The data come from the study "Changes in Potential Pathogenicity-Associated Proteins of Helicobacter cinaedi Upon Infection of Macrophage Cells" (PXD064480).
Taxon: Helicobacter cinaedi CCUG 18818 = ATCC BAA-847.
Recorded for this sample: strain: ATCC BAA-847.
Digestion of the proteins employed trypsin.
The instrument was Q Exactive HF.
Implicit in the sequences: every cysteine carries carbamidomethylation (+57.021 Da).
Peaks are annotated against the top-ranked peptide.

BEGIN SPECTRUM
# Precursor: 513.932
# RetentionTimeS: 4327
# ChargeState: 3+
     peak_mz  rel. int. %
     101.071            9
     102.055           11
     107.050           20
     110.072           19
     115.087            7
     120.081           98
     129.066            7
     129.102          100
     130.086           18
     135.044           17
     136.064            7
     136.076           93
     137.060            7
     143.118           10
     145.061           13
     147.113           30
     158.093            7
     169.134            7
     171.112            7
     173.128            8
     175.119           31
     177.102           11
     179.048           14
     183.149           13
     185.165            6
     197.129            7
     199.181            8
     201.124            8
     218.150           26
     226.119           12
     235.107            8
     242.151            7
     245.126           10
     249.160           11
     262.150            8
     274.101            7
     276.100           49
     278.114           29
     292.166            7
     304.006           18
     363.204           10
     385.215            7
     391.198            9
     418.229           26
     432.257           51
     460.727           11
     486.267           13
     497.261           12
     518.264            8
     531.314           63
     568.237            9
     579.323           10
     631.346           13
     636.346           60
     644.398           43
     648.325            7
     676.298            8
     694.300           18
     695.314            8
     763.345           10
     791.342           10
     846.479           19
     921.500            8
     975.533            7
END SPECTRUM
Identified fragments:
175.119: y1
262.150: y2
432.257: y4
579.323: y5
636.346: y6
846.479: y8
975.533: y9
145.061: b2
274.101: b3
694.300: b6
791.342: b7
158.093: y1-NH3
245.126: y2-NH3
676.298: b6-H2O
102.055: imm(E)
120.081: imm(F)
136.076: imm(Y)
Putative peptide: SGEYKEPLGFGISR
Certainty: confident, 99%
Other possibilities: none found
Modified residues: none; Formula: C69H106N18O22; Theoretical neutral mass: 1538.7729 Da; Matched intensity: 38%; Bond coverage: 10 of 13; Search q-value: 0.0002; Protein match: 2,3,4,5-tetrahydropyridine-2,6-dicarboxylate N-succinyltransferase (dapD, A0AAI8MPJ1); Observed mass: 1538.774 Da; Residues the ladder does not order: S1-G2, Y4-K5, G11-I12